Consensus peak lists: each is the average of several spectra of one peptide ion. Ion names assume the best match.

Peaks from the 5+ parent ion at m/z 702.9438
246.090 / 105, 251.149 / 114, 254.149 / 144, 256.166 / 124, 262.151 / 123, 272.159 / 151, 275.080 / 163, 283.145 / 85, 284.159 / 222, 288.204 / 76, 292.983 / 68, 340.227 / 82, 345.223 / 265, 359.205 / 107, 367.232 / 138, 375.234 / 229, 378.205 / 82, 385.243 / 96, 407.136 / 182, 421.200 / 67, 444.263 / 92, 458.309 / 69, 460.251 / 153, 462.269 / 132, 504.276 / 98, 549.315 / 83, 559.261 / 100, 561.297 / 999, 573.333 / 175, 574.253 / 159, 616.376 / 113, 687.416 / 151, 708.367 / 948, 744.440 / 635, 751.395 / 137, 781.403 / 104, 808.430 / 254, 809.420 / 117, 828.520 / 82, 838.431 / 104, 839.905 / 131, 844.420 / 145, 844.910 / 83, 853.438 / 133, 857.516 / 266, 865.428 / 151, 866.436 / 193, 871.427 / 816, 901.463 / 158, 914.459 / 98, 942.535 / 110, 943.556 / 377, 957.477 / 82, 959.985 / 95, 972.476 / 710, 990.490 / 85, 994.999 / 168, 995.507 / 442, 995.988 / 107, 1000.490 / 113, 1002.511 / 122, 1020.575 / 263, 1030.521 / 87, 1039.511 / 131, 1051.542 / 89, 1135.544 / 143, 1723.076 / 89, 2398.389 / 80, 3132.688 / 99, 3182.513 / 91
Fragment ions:
y2	262.151
y3	375.234
y4	504.276
y5	561.297
y6	708.367
y7	871.427
y8	972.476
y9	1135.544
b16 2+	866.436
b18 2+	994.999
b19 2+	1051.542
b3-H2O	284.159
int(NC[+57.0215])	275.080
Call: STIFVQSHVPEHAQLGWALNC[+57.0215]YTYFGELSR
Probability correct: 0.90
PTMs: carbamidomethylation on C21
Chemical formula: C160H232N42O46S
Calculated mass: 3509.6827 Da
Explained intensity: 38%
Cleavages seen: 11 of 29
Protein: Tryptophan--tRNA ligase (trpS, P00954)
Protein's organism: Escherichia coli

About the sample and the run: Sample: Escherichia coli. Fragmentation = HCD.